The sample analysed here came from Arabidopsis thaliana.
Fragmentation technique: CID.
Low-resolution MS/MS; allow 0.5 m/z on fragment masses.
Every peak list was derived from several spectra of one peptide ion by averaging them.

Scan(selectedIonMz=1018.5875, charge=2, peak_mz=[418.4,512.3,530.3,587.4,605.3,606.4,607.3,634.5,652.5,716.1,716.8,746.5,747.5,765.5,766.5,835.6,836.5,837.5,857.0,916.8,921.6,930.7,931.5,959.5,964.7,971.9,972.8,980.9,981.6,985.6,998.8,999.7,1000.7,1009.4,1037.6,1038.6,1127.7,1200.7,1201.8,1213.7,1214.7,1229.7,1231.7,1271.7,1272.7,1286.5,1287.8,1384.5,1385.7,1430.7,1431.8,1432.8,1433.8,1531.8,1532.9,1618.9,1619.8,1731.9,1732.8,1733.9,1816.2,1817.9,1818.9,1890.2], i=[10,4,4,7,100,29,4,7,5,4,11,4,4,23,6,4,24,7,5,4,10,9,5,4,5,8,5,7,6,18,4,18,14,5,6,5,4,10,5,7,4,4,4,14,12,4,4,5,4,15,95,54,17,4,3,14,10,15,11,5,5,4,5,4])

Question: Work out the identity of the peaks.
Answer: 605.3 = y6, 1037.6 = y7, 1200.7 = y8, 1271.7 = y9, 1531.8 = y11, 1618.9 = y12, 418.4 = b1, 652.5 = b3, 765.5 = b4, 836.5 = b5, 999.7 = b6, 1431.8 = b7, 716.8 = b7++, 857.0 = b10++, 930.7 = b11++, 587.4 = y6-H2O, 634.5 = b3-H2O, 981.6 = b6-H2O, 921.6 = b11-H2O++, 606.4 = y6 M+1, 837.5 = b5 M+1, 1000.7 = b6 M+1, 1038.6 = y7 M+1, 1201.8 = y8 M+1, 1272.7 = y9 M+1, 1432.8 = b7 M+1, 1532.9 = y11 M+1, 1619.8 = y12 M+1

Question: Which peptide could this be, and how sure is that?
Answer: [+304.2054]-ISFIAYK[+304.2054]PPSFTG (high, 99%)

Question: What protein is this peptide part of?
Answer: Ribulose bisphosphate carboxylase small subunit 1A, chloroplastic (RBCS-1A, P10795), residues 168 to 180.

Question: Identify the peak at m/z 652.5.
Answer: The ion b3 accounts for m/z 652.5: the first 3 residues (ISF), charge 1+.

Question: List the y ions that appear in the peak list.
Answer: y6, y7, y8, y9, y11 and y12.